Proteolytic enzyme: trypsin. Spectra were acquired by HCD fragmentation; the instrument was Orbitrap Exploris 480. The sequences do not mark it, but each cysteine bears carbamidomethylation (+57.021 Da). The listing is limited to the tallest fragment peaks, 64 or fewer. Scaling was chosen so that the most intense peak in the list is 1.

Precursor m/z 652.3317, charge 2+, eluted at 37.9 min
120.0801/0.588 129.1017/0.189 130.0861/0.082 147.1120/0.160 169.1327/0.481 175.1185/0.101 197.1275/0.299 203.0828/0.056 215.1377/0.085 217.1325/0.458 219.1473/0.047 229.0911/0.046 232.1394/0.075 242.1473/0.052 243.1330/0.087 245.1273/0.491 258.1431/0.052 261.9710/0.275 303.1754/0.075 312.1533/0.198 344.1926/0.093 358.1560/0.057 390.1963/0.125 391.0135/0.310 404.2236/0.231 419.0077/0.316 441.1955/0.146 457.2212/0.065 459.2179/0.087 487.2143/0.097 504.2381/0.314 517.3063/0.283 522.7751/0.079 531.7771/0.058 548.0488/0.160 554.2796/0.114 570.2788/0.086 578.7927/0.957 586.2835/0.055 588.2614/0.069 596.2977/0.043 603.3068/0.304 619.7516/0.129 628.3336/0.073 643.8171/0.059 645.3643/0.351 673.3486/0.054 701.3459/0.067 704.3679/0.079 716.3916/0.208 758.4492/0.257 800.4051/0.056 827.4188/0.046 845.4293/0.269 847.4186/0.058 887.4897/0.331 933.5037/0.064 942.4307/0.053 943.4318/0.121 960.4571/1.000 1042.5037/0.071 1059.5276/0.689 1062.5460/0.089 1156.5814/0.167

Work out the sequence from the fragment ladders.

The 2+ precursor at m/z 652.3317 corresponds to a neutral mass of 1302.649 Da.

Stepping through the y ions from the C-terminus, beginning from water plus a proton (19.018):
y1 147.1120: +128.0942 = K
y3 390.1963: +243.0843 = a gap consistent with D + Q, or E + N, or G + W
y4 504.2381: +114.0418 = N
y5 603.3068: +99.0687 = V
y6 716.3916: +113.0848 = L/I
y7 845.4293: +129.0377 = E
y8 960.4571: +115.0278 = D
y9 1059.5276: +99.0705 = V
y10 1156.5814: +97.0538 = P
End of the y ladder to MH+: 147.07 = F

b series read N-terminus first; origin at a proton (1.007):
b2 245.1273: +244.1200 = a gap consistent with F + P, or L/I + M
b3 344.1926: +99.0653 = V
b4 459.2179: +115.0253 = D
b5 588.2614: +129.0435 = E
b6 701.3459: +113.0845 = L/I
b7 800.4051: +99.0592 = V

So far the sequence reads FPVDELVN(243.0843 Da)K, with masses in place of the unread parts. L is written for L/I.

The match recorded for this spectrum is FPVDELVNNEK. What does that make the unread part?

243.0843 = NE (calculated 243.086)
Whole peptide: calculated 1302.646 Da, measured 1302.649.

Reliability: near certain, 99%
Matched peaks: 960.46 [y(8)], 578.79 [y(10) 2+], 1059.53 [y(9)], 120.08 [imm. F], 245.13 [b(2)], 169.13 [int PV-CO], 217.13 [a(2)], 504.24 [y(4)], 603.31 [y(5)], 197.13 [int PV], 845.43 [y(7)], 716.39 [y(6)], 312.15 [int PVD], 129.10 [y(1)-H2O], 1156.58 [y(10)], 147.11 [y(1)], 441.20 [int PVDE], 390.20 [y(3)], 943.43 [y(8)-NH3], 554.28 [int PVDEL], 487.21 [y(4)-NH3], 344.19 [b(3)], 243.13 [int EL], 459.22 [b(4)], 570.28 [y(10)-NH3 2+], 215.14 [int EL-CO], 130.09 [y(1)-NH3], 1042.50 [y(9)-NH3], 588.26 [b(5)], 701.35 [b(6)], 643.82 [parent-NH3 2+], 358.16 [int DEL], 800.41 [b(7)], 586.28 [y(5)-NH3], 673.35 [a(6)], 258.14 [y(2)-H2O], 229.09 [int NN], 827.42 [y(7)-H2O]